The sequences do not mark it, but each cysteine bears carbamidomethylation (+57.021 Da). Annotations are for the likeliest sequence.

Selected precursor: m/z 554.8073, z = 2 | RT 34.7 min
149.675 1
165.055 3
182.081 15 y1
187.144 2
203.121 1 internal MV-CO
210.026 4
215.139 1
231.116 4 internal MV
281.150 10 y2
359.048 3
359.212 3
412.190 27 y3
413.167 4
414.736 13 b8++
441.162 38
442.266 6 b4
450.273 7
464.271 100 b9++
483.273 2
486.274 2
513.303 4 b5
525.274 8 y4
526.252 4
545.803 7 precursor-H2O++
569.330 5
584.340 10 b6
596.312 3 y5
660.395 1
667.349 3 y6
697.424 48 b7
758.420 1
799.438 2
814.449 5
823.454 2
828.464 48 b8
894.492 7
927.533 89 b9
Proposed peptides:
  KAEIAAIMVY, 99%
PTMs: none
Monoisotopic mass: 1107.5998 Da
Intensity explained: 80%
Cleavages seen: 6 of 9
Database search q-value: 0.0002
From protein: 1-pyrroline-5-carboxylate dehydrogenase (rocA, P63939)
Location: 112-121
Protein's organism: Staphylococcus aureus
Termini: one end was not made by the enzyme

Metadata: The sample was sourced from Staphylococcus aureus. Activity-based protein profiling was used to find active retaining glycosidases in methicillin-resistant Staphylococcus aureus as possible drug targets. Live USA300 JE2 cells were labelled with a cocktail of three biotinylated glycosidase probes or with DMSO vehicle, in three biological replicates, and the probe-bound proteins were enriched on streptavidin and identified by LC-MS/MS. Candidate enzymes were then tested by CRISPRi silencing for growth, biofilm formation and virulence. Sample details: strain: USA300 JE2; material: cells; medium: tryptic soy agar with 100 mM MgCl2; time: 24 h growth; extract: streptavidin enrichment of probe-labelled proteins. Enzymatic digestion was performed using trypsin. Mass spectrometer: LTQ Orbitrap. Fragmentation method: CID.